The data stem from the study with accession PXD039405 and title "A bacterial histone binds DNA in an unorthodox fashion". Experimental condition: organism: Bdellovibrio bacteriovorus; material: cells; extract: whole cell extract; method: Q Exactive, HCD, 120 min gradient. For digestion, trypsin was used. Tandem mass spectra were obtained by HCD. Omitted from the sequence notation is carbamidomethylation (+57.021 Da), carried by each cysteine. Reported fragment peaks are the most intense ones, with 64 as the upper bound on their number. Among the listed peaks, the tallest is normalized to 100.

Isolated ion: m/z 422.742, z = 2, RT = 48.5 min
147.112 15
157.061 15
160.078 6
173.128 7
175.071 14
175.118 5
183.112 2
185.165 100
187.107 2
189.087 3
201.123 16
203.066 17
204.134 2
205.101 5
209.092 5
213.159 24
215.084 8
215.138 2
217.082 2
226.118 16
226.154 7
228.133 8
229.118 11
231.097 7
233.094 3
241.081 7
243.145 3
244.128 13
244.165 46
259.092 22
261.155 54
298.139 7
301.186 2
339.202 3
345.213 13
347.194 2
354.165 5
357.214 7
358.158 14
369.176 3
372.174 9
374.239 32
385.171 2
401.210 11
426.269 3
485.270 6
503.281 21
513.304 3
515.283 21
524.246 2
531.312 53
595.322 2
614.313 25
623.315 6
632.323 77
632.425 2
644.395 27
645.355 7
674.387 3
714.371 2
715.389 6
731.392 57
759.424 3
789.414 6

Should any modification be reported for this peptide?
No, none.

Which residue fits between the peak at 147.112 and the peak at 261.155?
The difference is 114.043, which corresponds to asparagine (N), residue mass 114.043.

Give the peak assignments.
147.112 y1 +K; 261.155 y2 +N; 374.239 y3 +L; 503.281 y4 +E; 632.323 y5 +E; 731.392 y6 +V; 213.159 b2 +IV; 243.145 y2-H2O; 244.128 y2-NH3; 357.214 y3-NH3; 485.270 y4-H2O; 614.313 y5-H2O; 714.371 y6-NH3; 185.165 a2; 201.123 int(VE-CO); 228.133 int(LN); 229.118 int(VE); 231.097 int(EE-CO); 241.081 int(EE-H2O); 259.092 int(EE); 354.165 int(EEL-H2O); 358.158 int(VEE); 372.174 int(EEL)

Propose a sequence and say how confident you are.
- IVEELNK (prob. 0.99)

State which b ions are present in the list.
b2.

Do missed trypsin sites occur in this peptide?
There are none.

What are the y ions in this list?
y1, y2, y3, y4, y5 and y6.